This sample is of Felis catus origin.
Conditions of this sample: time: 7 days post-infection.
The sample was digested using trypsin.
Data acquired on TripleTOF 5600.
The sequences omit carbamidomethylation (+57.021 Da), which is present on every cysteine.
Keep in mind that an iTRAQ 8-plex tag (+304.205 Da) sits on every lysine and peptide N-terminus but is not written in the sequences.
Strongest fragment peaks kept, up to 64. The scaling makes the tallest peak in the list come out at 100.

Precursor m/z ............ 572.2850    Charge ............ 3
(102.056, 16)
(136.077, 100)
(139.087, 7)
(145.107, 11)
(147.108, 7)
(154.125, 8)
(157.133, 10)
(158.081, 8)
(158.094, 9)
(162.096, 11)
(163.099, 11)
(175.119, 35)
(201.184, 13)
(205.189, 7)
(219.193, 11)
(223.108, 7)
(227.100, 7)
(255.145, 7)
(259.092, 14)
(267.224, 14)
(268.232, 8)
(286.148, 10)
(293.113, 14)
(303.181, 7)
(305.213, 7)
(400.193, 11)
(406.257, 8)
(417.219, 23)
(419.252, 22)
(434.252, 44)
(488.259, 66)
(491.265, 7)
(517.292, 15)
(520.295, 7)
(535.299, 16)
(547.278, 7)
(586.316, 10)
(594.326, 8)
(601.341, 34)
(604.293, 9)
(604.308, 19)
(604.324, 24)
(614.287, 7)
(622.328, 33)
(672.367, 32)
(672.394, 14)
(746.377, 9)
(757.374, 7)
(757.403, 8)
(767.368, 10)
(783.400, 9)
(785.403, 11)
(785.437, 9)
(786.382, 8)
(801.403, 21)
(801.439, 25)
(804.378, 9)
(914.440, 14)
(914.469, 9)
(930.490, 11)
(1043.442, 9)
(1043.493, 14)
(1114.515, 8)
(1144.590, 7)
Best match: ETSYEEALANQR [firm, 99%]
Modified residues: only the fixed ones | Monoisotopic mass: 1713.8476 Da | Mass error: -8.4 ppm | Backbone bonds with an ion: 11 of 11 | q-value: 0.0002
Annotation: {"102.056": "immonium E", "136.077": "immonium Y", "158.094": "y1-NH3", "175.119": "y1", "259.092": "internal EE", "286.148": "y2-NH3", "293.113": "internal YE", "303.181": "y2", "305.213": "whole tag", "400.193": "y3-NH3", "406.257": "a1", "417.219": "y3", "434.252": "b1", "488.259": "y4", "517.292": "b2-H2O", "535.299": "b2", "547.278": "y9++", "601.341": "y5", "604.324": "b3-H2O", "622.328": "b3", "672.367": "y6", "757.403": "a4", "783.400": "y7-H2O", "785.403": "b4", "914.440": "b5", "1043.493": "b6", "1114.515": "b7"}